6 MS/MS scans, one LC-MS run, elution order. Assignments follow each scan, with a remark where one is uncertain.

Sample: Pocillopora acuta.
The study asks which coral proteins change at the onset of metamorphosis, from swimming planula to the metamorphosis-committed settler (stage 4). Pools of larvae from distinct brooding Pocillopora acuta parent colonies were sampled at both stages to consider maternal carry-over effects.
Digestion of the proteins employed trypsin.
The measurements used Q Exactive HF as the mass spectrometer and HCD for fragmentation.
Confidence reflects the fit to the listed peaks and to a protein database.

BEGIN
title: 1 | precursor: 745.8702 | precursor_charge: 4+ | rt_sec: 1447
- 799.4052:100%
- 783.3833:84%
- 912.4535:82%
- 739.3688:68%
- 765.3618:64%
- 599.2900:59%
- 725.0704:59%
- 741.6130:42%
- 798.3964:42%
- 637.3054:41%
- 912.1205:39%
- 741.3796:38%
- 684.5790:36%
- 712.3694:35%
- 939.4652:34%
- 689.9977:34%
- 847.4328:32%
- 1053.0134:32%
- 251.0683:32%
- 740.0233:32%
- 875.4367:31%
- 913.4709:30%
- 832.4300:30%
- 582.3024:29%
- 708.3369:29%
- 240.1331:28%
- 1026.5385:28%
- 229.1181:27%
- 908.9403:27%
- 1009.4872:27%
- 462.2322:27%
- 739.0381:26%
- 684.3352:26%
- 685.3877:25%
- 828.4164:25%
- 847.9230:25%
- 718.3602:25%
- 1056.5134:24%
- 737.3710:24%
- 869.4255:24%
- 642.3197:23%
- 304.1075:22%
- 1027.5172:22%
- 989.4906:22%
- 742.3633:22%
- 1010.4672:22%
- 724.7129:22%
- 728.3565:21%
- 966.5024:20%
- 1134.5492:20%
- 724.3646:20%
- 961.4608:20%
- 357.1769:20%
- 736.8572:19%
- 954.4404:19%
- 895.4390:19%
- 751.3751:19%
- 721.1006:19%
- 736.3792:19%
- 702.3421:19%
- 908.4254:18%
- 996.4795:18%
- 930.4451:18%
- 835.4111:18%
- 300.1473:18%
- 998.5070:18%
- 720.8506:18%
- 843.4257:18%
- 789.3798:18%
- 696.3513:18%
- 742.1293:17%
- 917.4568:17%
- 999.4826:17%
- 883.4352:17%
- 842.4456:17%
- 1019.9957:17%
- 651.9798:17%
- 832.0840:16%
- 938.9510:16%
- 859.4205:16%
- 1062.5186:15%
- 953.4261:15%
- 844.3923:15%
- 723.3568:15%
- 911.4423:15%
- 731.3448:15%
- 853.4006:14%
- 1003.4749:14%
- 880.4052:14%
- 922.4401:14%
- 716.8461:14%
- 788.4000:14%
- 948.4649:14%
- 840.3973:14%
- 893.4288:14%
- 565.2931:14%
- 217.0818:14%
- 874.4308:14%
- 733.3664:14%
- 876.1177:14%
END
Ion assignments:
462.2322: y4
599.2900: y5 +H
300.1473: y5^2+
712.3694: y6 +I
799.4052: y7 +S
1026.5385: y9 +NL
582.3024: y10^2+ +H
696.3513: y12^2+ +LD
783.3833: y14^2+ +SS
847.4328: y15^2+ +K
565.2931: y15^3+
1019.9957: y18^2+ +DTE
789.3798: y21^3+ +VDL
832.0840: y22^3+ +K
720.8506: y25^4+ +EQE
229.1181: b2 +VE
357.1769: b3 +Q
828.4164: b7
1056.5134: b9 +LD
751.3751: b13^2+
908.9403: b16^2+ +SLD
651.9798: b17^3+ +H
689.9977: b18^3+ +N
1134.5492: b20^2+ +LS
1009.4872: y9-17
731.3448: y13-17^2+
742.3633: b13-18^2+
741.3796: precursor-17^4+
721.1006: y25^4+ iso1
Proposed peptides:
1. VEQEKVDLDTEKSSLDHNLSIHEASR via the M+1 peak	0.99
Calculated monoisotopic mass: 2978.4581 Da | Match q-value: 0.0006 | Source protein: Rootletin-like coiled-coil domain-containing protein (pdam_00009995, A0A3M6V0K0) | Location: 810-835 | Order not shown by the fragments: V6-D7, T10-E11, L15-D16, E23-R26

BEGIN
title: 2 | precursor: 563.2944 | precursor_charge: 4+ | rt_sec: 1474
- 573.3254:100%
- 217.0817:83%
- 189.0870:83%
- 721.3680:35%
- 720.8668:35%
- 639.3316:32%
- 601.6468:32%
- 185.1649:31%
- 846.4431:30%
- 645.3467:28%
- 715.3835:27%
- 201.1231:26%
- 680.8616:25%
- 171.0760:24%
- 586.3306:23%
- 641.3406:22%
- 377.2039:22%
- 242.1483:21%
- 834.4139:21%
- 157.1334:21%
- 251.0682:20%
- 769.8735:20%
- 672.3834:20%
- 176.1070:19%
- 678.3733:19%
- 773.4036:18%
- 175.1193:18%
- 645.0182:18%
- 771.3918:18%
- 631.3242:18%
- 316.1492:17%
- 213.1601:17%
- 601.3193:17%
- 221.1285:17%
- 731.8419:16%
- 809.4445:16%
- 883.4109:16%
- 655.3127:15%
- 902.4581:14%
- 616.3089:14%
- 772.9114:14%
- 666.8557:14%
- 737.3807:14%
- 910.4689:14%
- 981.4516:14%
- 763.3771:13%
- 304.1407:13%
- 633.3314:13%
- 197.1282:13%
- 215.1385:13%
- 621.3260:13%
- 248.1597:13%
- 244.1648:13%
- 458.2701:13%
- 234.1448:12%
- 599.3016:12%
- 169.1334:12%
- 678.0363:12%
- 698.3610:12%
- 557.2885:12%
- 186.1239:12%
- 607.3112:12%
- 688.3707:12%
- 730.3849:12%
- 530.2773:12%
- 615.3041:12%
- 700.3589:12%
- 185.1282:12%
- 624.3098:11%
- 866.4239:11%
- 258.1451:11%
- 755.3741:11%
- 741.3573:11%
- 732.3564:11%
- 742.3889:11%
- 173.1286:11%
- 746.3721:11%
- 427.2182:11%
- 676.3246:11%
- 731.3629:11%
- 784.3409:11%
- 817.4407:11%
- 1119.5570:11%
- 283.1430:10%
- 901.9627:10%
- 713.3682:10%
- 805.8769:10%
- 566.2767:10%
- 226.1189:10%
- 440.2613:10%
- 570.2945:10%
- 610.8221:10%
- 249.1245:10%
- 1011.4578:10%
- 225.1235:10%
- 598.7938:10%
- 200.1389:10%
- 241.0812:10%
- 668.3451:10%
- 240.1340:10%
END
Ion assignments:
377.2039: y3 +TEK
573.3254: y5 +PV
672.3834: y6 +V
809.4445: y7 +H
772.9114: y13^2+
846.4431: y14^2+ +F
910.4689: y15^2+ +Q
607.3112: y15^3+
645.0182: y16^3+ +L
678.0363: y17^3+ +V
217.0817: b2 +SE
316.1492: b3 +V
557.2885: b5 +LQ
258.1451: y2-18
458.2701: y4-18
901.9627: y15-17^2+
189.0870: a2
427.2182: int(PVTE)
645.3467: y16^3+ iso1
678.3733: y17^3+ iso1
902.4581: y15-17^2+ iso1
Proposed peptides:
1. SEVLQFDHNKLQHVPVTEK via the M+2 peak	0.40
2. SEVLQFDHN[Deamidated]KLQHVPVTEK via the M+1 peak	0.30
3. SEVLQ[Deamidated]FDHNKLQHVPVTEK via the M+1 peak	0.15
4. SEVLQFDHNKLQ[Deamidated]HVPVTEK via the M+1 peak	0.05
The extra dalton could be deamidation or an isotope peak.

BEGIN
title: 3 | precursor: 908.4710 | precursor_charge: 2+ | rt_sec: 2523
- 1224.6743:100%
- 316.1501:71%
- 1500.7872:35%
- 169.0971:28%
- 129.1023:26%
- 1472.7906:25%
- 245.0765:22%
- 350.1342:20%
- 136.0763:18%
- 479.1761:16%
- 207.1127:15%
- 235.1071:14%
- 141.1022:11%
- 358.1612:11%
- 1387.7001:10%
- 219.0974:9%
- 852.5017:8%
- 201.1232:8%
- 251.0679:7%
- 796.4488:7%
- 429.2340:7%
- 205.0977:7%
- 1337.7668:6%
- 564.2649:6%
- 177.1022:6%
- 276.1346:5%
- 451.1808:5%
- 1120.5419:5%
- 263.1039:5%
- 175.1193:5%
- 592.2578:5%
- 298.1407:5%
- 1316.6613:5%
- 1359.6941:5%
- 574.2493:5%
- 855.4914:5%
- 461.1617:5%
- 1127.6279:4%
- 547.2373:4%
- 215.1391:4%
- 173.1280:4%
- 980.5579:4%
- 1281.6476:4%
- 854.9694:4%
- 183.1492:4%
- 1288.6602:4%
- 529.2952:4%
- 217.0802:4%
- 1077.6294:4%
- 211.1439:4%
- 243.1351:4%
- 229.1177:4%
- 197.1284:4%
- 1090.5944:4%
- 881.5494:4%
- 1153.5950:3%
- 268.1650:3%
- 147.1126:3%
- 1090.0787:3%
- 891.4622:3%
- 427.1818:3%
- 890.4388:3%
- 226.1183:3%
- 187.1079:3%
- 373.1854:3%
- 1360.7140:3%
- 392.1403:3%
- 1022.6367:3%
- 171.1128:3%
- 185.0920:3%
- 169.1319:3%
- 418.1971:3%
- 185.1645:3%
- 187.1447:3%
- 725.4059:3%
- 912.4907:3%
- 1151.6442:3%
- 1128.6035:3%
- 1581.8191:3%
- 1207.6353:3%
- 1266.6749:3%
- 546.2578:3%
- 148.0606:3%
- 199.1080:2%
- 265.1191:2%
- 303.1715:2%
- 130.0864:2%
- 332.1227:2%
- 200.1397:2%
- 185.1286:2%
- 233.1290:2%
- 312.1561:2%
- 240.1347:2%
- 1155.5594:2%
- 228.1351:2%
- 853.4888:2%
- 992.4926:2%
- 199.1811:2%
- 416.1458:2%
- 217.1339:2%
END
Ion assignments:
148.0606: y1 +E
219.0974: y2 +A
316.1501: y3 +P
429.2340: y4 +L
852.5017: y8
980.5579: y9 +Q
1127.6279: y10 +F
1224.6743: y11 +P
1337.7668: y12 +L
1581.8191: y14 +DE
235.1071: b2 +SF
350.1342: b3 +D
479.1761: b4 +E
592.2578: b5 +L
1120.5419: b9
1316.6613: b11 +PV
1387.7001: b12 +A
1500.7872: b13 +L
298.1407: y3-18
1207.6353: y11-17
332.1227: b3-18
461.1617: b4-18
574.2493: b5-18
207.1127: a2
451.1808: a4
564.2649: a5
1288.6602: a11
1472.7906: a13
141.1022: int(PA-28)
169.0971: int(PA)
169.1319: int(PV-28)
171.1128: int(VA)
183.1492: int(LP-28)
185.1286: int(AL)
197.1284: int(PV)
211.1439: int(LP)
215.1391: int(EL-28)
217.0802: int(DE-28)
243.1351: int(EL)
245.0765: int(DE)
263.1039: int(FD)
268.1650: int(PVA)
276.1346: int(FQ)
358.1612: int(DEL)
373.1854: int(PFQ)
725.4059: int(PFQRPV)
Proposed peptides:
1. SFDELPFQRPVALPAE	0.99
Calculated monoisotopic mass: 1814.9203 Da | Precursor error: +3.9 ppm | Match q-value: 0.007 | Order not shown by the fragments: S1-F2, P10-V11

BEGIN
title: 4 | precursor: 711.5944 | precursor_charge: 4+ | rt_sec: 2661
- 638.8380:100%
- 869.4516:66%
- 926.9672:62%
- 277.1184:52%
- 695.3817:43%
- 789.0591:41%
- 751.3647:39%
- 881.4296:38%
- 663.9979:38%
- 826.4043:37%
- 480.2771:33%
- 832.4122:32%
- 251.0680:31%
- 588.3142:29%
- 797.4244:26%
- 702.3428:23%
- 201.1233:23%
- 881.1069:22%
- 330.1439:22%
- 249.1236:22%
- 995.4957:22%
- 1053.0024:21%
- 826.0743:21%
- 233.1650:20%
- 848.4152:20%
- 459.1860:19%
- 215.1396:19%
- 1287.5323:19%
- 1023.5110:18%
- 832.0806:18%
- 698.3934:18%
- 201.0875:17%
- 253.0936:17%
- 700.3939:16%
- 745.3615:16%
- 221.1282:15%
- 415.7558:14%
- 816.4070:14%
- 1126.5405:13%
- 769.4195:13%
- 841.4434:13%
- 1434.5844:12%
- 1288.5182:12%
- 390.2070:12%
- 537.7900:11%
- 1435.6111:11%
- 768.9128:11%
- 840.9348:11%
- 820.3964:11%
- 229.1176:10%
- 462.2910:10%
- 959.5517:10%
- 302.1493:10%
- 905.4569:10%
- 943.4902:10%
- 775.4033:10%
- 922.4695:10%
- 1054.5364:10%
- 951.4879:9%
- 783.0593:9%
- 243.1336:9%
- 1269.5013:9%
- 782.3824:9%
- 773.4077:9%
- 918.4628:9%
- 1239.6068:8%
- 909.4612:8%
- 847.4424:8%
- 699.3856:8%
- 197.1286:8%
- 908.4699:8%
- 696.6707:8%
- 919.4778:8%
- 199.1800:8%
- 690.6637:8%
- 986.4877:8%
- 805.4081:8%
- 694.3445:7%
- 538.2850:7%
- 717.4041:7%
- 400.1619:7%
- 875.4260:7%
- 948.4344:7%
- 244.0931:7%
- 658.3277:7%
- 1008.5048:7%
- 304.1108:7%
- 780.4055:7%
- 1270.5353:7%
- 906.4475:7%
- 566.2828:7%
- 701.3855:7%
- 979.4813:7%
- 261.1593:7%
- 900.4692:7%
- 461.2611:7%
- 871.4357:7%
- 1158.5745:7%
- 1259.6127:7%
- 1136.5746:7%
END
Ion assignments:
415.7558: y7^2+
959.5517: y8 +E
480.2771: y8^2+
537.7900: y9^2+ +D
588.3142: y10^2+ +T
638.8380: y11^2+ +T
695.3817: y12^2+ +I
768.9128: y13^2+ +F
797.4244: y14^2+ +G
840.9348: y15^2+ +S
869.4516: y16^2+ +G
926.9672: y17^2+ +D
995.4957: y18^2+ +H
663.9979: y18^3+
1053.0024: y19^2+ +D
702.3428: y19^3+
1126.5405: y20^2+ +F
751.3647: y20^3+
789.0591: y21^3+ +L
832.0806: y22^3+ +E
201.0875: b2 +EA
700.3939: y6-17
986.4877: y18-18^2+
330.1439: b3-18
459.1860: b4-18
1287.5323: b12-18
1434.5844: b13-18
197.1286: int(IT-18)
215.1396: int(IT)
233.1650: int(LF-28)
243.1336: int(EL)
249.1236: int(FE-28)
253.0936: int(DH)
261.1593: int(LF)
277.1184: int(FE)
400.1619: int(FDH)
769.4195: y13^2+ iso1
832.4122: y22^3+ iso1
841.4434: y15^2+ iso1
Proposed peptides:
1. EAFELFDHDGSGFITTDEIGVVMRR via the M+2 peak	0.99
Calculated monoisotopic mass: 2840.3439 Da | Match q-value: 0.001 | Order not shown by the fragments: E1-A2, I19-R25

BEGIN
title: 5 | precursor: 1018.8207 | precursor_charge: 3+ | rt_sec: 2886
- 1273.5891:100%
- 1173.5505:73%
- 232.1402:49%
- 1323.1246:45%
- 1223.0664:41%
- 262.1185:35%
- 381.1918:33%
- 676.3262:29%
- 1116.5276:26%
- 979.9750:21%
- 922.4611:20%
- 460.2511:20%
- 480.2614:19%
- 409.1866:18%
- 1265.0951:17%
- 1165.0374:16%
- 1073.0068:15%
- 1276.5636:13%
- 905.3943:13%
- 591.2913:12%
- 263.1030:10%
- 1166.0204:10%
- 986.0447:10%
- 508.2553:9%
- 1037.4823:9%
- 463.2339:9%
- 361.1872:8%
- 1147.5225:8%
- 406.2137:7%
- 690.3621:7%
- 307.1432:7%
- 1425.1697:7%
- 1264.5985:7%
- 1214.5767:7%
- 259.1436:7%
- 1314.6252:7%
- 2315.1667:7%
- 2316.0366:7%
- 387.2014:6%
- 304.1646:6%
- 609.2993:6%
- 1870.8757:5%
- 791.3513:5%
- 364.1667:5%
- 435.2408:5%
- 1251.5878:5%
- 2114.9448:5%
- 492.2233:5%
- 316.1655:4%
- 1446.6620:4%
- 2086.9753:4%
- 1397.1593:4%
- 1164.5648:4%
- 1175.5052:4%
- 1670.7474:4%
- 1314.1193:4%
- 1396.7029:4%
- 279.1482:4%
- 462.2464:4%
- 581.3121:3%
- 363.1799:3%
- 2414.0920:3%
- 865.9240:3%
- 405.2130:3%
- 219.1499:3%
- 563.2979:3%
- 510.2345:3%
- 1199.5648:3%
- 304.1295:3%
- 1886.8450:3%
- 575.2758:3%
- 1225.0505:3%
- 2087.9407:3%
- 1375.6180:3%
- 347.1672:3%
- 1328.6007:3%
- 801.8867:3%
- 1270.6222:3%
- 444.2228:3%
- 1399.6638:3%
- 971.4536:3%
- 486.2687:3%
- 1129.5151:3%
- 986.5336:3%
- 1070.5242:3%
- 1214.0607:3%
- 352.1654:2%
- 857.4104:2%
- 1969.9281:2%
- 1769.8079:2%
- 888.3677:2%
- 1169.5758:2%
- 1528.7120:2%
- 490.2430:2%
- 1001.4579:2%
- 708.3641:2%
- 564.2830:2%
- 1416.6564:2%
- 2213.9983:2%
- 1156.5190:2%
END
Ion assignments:
232.1402: y2 +GR
347.1672: y3 +D
460.2511: y4 +L
575.2758: y5 +D
676.3262: y6 +T
791.3513: y7 +D
905.3943: y8 +N
1147.5225: y10 +EL
1276.5636: y11 +E
1375.6180: y12 +V
1446.6620: y13 +A
801.8867: y14^2+ +R
865.9240: y15^2+ +Q
922.4611: y16^2+ +I
979.9750: y17^2+ +D
1037.4823: y18^2+ +D
1073.0068: y19^2+ +A
1116.5276: y20^2+ +S
1173.5505: y21^2+ +N
1223.0664: y22^2+ +V
1273.5891: y23^2+ +T
1323.1246: y24^2+ +V
1425.1697: y26^2+ +GF
262.1185: b3 +GFG
409.1866: b4 +F
508.2553: b5 +V
609.2993: b6 +T
708.3641: b7 +V
888.3677: y8-17
1001.4579: y9-17
1129.5151: y10-18
857.4104: y15-17^2+
971.4536: y17-17^2+
2213.9983: y20-18
1165.0374: y21-17^2+
1214.0607: y22-18^2+
1214.5767: y22-17^2+
1264.5985: y23-18^2+
1265.0951: y23-17^2+
1314.1193: y24-18^2+
1314.6252: y24-17^2+
1416.6564: y26-17^2+
490.2430: b5-18
591.2913: b6-18
690.3621: b7-18
381.1918: a4
480.2614: a5
304.1646: int(GFV)
352.1654: int(FGF)
405.2130: int(GFVT)
Proposed peptides:
1. GFGFVTVNSADDIQRAVEELNDTDLDGR via the M+1 peak	0.99
Calculated monoisotopic mass: 3052.4374 Da | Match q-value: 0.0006 | Source protein: RRM domain-containing protein (PMEA_00007368, A0AAU9WMA7) | Location: 47-74 | Order not shown by the fragments: G1-F2, E19-L20, G27-R28

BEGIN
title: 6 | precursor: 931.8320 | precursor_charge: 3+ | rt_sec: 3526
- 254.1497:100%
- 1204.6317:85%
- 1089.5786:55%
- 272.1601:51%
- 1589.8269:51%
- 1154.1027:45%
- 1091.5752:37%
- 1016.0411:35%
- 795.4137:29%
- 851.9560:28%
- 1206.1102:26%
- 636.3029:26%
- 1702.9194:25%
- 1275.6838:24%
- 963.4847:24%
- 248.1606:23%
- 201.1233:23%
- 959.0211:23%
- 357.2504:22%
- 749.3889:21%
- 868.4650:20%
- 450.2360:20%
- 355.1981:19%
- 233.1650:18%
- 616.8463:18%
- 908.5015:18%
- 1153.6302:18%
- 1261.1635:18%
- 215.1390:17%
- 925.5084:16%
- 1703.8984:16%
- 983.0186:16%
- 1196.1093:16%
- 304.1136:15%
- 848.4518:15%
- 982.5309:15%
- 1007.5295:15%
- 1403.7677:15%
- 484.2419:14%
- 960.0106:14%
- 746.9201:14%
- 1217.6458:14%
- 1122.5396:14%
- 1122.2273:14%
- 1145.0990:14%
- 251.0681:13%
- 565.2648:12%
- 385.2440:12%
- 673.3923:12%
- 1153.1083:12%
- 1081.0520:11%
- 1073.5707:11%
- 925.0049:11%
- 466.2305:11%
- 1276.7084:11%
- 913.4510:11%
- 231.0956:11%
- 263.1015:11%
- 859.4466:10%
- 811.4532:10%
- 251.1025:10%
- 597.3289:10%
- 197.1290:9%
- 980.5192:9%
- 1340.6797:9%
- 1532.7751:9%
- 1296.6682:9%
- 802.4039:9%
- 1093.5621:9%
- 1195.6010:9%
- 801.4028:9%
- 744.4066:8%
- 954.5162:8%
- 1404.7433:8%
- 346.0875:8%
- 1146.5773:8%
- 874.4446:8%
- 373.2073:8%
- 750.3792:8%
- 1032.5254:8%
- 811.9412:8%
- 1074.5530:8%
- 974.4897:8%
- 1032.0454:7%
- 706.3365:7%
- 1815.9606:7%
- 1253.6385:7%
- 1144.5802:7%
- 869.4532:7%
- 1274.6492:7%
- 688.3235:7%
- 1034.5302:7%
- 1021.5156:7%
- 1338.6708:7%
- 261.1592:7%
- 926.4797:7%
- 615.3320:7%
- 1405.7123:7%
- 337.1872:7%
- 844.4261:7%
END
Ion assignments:
248.1606: y2 +TK
450.2360: y4 +CV
565.2648: y5 +D
636.3029: y6 +A
749.3889: y7 +I
848.4518: y8 +V
963.4847: y9 +D
1091.5752: y10 +K
1275.6838: y12 +AI
1403.7677: y13 +Q
1532.7751: y14 +E
1589.8269: y15 +G
795.4137: y15^2+
1702.9194: y16 +L
851.9560: y16^2+
1815.9606: y17 +L
908.5015: y17^2+
959.0211: y18^2+ +T
1016.0411: y19^2+ +N
1089.5786: y20^2+ +F
1154.1027: y21^2+ +E
1204.6317: y22^2+ +T
1261.1635: y23^2+ +L
1296.6682: y24^2+ +A
201.1233: b2 +LS
272.1601: b3 +A
385.2440: b4 +L
615.3320: b6 +TE
1074.5530: y10-17
1007.5295: y19-17^2+
1081.0520: y20-17^2+
1145.0990: y21-18^2+
1195.6010: y22-18^2+
1196.1093: y22-17^2+
254.1497: b3-18
597.3289: b6-18
744.4066: b7-18
1073.5707: b10-17
357.2504: a4
925.5084: precursor-18^3+
197.1290: int(LT-18)
215.1390: int(LT)
231.0956: int(TE)
373.2073: int(SALT)
Proposed peptides:
1. LSALTEFNTLLGEQAIKDVIADCVTK via the M+1 peak	0.90
Source protein: Phospholipase A2 (pdam_00013322, A0A3M6UPD8) | Location: 996-1021